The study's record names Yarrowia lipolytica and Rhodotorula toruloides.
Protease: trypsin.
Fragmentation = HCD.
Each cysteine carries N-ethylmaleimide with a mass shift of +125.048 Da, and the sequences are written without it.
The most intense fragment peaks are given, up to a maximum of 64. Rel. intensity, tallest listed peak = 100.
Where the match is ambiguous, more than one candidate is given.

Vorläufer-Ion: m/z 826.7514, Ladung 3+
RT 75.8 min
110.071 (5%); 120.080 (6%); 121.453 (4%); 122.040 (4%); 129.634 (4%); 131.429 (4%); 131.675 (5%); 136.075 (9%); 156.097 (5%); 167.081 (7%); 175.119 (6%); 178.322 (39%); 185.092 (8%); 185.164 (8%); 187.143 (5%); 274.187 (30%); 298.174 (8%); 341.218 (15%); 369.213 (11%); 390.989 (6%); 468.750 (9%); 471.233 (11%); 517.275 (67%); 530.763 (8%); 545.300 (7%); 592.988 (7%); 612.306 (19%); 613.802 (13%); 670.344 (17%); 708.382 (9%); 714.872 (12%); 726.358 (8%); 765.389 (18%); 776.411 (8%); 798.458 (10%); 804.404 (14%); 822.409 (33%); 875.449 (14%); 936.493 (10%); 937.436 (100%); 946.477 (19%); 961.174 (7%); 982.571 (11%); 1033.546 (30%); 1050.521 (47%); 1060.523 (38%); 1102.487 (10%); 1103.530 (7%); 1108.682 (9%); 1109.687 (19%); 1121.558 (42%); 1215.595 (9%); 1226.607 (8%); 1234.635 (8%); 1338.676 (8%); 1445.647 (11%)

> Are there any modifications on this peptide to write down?
None.

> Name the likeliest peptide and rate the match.
SFHVLGYAANPSLAIDGGYVGDVR
Certainty: confident

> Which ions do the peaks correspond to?
- imm H, 110.071
- imm F, 120.080
- imm Y, 136.075
- internal PS-H2O, 167.081
- y1, 175.119
- internal PS, 185.092
- y2, 274.187
- internal PSL, 298.174
- internal PSLA, 369.213
- b4, 471.233
- b10²⁺, 530.763
- y5, 545.300
- b12-H2O²⁺, 613.802
- b13-H2O²⁺, 670.344
- b14²⁺, 714.872
- y7, 765.389
- a7, 776.411
- b7, 804.404
- y8, 822.409
- y9, 937.436
- b9, 946.477
- y10, 1050.521
- b10, 1060.523
- y11, 1121.558
- y12, 1234.635

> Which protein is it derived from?
Pre-mRNA-processing factor 17 (FGENESH: predicted gene_10.216, A0A0K3CKP2, Rhodotorula toruloides), residues 154 to 177.